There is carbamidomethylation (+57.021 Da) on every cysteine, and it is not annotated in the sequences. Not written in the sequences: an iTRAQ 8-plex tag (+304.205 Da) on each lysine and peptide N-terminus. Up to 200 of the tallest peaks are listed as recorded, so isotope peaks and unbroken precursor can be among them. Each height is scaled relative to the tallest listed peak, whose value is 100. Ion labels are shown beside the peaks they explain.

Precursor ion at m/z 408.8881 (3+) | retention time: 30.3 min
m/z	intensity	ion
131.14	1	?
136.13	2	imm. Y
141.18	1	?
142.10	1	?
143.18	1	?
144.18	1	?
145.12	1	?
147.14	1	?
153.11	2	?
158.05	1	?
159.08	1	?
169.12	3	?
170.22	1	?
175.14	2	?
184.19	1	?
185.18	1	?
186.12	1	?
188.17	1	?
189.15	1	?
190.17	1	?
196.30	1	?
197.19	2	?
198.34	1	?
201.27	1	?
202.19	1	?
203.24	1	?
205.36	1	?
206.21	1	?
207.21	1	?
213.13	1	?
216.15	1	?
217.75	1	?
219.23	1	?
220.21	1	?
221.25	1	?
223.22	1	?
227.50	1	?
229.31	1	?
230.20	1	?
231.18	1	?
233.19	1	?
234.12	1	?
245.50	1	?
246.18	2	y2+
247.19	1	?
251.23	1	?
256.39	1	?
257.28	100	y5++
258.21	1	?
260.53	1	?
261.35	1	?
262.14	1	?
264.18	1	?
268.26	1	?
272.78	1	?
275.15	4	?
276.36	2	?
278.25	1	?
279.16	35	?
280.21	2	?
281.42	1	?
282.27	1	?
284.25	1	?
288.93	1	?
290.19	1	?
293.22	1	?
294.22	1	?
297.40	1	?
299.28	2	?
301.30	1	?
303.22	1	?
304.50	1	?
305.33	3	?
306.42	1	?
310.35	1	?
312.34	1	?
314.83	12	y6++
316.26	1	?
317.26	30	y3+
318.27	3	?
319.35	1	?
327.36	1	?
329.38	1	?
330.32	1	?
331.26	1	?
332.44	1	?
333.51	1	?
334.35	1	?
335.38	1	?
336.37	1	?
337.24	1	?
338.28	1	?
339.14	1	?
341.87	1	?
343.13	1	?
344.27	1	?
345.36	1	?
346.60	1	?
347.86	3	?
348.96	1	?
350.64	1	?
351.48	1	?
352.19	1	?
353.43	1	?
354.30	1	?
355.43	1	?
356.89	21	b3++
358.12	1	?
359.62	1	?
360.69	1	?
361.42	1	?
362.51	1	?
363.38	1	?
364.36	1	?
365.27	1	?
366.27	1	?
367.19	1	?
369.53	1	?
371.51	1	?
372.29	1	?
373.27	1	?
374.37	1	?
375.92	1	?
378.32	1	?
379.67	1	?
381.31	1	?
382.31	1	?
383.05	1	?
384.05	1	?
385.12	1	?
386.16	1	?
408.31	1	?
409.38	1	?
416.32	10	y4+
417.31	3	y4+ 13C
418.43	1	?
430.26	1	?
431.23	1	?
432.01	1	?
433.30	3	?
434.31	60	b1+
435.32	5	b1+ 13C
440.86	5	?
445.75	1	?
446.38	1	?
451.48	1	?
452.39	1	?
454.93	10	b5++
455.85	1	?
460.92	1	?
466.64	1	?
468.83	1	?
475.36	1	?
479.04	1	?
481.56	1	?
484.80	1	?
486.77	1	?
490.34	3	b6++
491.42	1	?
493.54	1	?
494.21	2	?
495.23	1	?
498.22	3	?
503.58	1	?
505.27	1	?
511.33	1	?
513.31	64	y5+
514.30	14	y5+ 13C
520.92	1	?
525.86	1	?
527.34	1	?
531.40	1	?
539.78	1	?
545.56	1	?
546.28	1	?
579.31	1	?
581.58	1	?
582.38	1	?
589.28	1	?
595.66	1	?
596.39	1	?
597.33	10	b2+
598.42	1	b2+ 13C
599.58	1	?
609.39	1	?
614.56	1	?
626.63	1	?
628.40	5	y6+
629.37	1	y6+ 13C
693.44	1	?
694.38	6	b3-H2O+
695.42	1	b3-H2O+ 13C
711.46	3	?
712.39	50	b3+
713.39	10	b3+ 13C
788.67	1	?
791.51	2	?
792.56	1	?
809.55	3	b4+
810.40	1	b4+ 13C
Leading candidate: EYDPVAAR
ID confidence: confident
Chemical formula: C47[13C]7H85N14[15N]O17 | Explained intensity: 73% | Cleavages seen: 6 of 7 | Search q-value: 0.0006 | Source protein: Microtubule-associated protein RP/EB family member 1 (Mapre1, Q66HR2) | Location: 123-130 | Observed mass: 1223.642 Da | Order not fixed by the main ion series: A7-R8

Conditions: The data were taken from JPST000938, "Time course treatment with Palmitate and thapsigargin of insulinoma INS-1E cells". Species sampled: Rattus rattus. Experimental condition: material: INS-1E insulinoma cells; strain: INS-1E. Proteins were cut into peptides with trypsin. Mass spectrometer LTQ Orbitrap Velos, fragmentation CID. Fragment tolerance: 0.5 m/z.